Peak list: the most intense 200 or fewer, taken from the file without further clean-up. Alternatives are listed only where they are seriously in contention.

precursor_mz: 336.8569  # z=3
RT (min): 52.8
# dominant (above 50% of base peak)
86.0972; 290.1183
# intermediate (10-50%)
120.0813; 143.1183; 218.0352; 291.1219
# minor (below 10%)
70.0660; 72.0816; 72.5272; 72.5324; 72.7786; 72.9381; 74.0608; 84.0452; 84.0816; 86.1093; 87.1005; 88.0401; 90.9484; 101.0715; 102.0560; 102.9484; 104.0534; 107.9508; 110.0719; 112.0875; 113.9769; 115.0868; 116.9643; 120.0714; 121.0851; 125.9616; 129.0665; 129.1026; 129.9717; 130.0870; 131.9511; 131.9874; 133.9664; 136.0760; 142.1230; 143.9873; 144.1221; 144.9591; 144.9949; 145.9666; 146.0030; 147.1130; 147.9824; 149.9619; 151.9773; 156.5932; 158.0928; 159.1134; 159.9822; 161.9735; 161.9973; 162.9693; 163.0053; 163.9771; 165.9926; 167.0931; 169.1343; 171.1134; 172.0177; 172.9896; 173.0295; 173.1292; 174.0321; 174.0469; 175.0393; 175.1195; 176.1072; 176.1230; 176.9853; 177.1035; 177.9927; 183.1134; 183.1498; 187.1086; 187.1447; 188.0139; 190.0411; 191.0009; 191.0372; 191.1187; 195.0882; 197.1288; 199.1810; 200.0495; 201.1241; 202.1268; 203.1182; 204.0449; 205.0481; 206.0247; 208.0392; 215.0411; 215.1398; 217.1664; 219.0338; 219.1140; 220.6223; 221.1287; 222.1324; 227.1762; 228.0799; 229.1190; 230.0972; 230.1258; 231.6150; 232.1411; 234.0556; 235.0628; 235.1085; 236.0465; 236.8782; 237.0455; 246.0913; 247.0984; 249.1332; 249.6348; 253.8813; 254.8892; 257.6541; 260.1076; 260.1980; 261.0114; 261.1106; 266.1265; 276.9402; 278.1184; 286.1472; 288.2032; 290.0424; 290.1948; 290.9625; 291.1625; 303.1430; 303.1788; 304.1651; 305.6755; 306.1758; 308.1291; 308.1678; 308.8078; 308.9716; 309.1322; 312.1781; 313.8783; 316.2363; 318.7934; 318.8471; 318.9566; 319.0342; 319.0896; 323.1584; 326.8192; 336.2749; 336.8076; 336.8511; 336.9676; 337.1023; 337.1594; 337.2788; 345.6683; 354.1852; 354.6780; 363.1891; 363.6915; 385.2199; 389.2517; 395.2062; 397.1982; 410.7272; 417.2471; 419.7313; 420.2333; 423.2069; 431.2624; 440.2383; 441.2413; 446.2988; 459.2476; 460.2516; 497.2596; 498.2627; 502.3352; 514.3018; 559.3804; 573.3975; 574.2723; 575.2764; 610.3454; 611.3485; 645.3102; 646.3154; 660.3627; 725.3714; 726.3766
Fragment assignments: 175.1195: y1 +R, 232.1411: y2 +G, 303.1788: y3 +A, 440.2383: y4 +H, 220.6223: y4^2, 497.2596: y5 +G, 249.1332: y5^2, 610.3454: y6 +L, 305.6755: y6^2, 725.3714: y7 +D, 363.1891: y7^2, 419.7313: y8^2 +L, 171.1134: b2 +GL, 158.0928: y1-17, 423.2069: y4-17, 354.1852: y7-18^2, 354.6780: y7-17^2, 410.7272: y8-18^2, 143.1183: a2, 266.1265: int GHA, 86.0972: immonium L/I, 88.0401: immonium D, 110.0719: immonium H, 112.0875: immonium R-17, 87.1005: immonium L/I 13C, 144.1221: a2 13C, 176.1230: y1 13C, 249.6348: y5^2 13C, 306.1758: y6^2 13C, 363.6915: y7^2 13C, 420.2333: y8^2 13C, 441.2413: y4 13C, 498.2627: y5 13C, 611.3485: y6 13C, 726.3766: y7 13C
Assignment: GLLDLGHAGR - very strong
Formula: C43H73N15O13 | Theoretical neutral mass: 1007.5512 Da | Matched intensity: 28% | Bonds covered: 8 of 9 | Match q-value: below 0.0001 | Protein: Germinal-center associated nuclear protein (MCM3AP, O60318) | Protein positions: 1295-1304 | Taxon: Homo sapiens | Stretches of unproven order: G1-L2

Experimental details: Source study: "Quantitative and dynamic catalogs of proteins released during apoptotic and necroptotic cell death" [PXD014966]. Species: Homo sapiens. Conditions of this sample: time: 3 h; method: label-free. Peptides were generated by digestion with trypsin. For these spectra the fragmentation method was HCD.